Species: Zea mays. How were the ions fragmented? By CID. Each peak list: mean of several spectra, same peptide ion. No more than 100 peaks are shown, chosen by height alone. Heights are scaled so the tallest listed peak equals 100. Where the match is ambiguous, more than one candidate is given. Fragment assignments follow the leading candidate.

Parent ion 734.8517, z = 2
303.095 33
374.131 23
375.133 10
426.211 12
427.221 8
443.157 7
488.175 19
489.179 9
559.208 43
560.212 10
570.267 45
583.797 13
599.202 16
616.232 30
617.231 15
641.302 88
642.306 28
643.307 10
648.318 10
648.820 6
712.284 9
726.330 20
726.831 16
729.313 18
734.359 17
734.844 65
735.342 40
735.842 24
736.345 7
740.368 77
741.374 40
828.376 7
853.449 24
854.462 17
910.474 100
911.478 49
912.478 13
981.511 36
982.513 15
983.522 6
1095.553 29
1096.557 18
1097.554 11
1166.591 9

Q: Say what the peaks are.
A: y9 at 910.474 | y6 at 641.302 | y7 at 740.368 | precursor++ at 734.844 | y9 13C at 911.478 | y5 at 570.267 | b5 at 559.208 | precursor++ 13C at 735.342 | y7 13C at 741.374 | y10 at 981.511 | b2 at 303.095 | b6 at 616.232 | y11 at 1095.553 | y6 13C at 642.306 | y8 at 853.449 | precursor++ 13C2 at 735.842 | b3 at 374.131 | precursor-NH3++ at 726.330 | b4 at 488.175 | y11 13C at 1096.557 | b7 at 729.313 | y8 13C at 854.462 | precursor-NH3++ 13C at 726.831 | b6-NH3 at 599.202 | y10 13C at 982.513 | b6 13C at 617.231 | y12++ at 583.797 | y9 13C2 at 912.478 | y3 at 426.211 | y11 13C2 at 1097.554 | b5 13C at 560.212 | y13++ at 648.318 | y6 13C2 at 643.307 | b3 13C at 375.133 | b4 13C at 489.179 | y12 at 1166.591 | b7-NH3 at 712.284 | precursor++ 13C3 at 736.345 | b8 at 828.376 | y13++ 13C at 648.820 | y10 13C2 at 983.522

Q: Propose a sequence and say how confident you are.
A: (+42.01)-MEANAGLVAGSHNR (near certain)

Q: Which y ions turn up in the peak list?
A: y3, y5, y6, y7, y8, y9, y10, y11, y12 and y13.